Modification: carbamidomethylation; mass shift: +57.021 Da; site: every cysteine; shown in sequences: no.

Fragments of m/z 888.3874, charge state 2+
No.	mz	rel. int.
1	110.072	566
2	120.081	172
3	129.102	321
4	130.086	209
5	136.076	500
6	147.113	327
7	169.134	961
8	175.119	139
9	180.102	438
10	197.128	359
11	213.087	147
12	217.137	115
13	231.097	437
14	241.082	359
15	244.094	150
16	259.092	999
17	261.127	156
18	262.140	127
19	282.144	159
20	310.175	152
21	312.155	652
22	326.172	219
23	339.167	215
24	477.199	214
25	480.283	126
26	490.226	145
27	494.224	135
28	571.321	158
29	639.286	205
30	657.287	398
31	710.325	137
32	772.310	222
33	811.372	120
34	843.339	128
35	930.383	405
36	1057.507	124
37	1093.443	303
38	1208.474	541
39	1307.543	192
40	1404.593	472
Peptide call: EELPVDYSADYW[Dioxidation]EK (90%)
Mods: dioxidation on W12 | Elemental formula: C80H110N16O30 | Share of listed intensity explained: 67% | Cleavages seen: 10 of 13 | Order not fixed by the main ion series: S8-A9, W12-E13
Peak assignments: 147.113: y1; 494.224: y3; 657.287: y4; 772.310: y5; 930.383: y7; 1093.443: y8; 1208.474: y9; 1307.543: y10; 1404.593: y11; 259.092: b2; 129.102: y1-H2O; 130.086: y1-NH3; 477.199: y3-NH3; 241.082: b2-H2O; 231.097: a2; 169.134: PV-CO internal; 197.128: PV internal; 312.155: PVD internal; 136.076: Y immonium

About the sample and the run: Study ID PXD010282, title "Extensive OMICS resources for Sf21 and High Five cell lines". Species in the dataset: Spodoptera frugiperda and Trichoplusia ni. Experimental condition: strain: Sf21; material: cells; extract: tryptic peptides, high pH reversed-phase prefractionated; method: MaxQuant Andromeda peak list, HCD FTMS. Cleaved with trypsin. Multiply charged fragments may be listed at their singly charged m/z, since the data were charge-deconvoluted.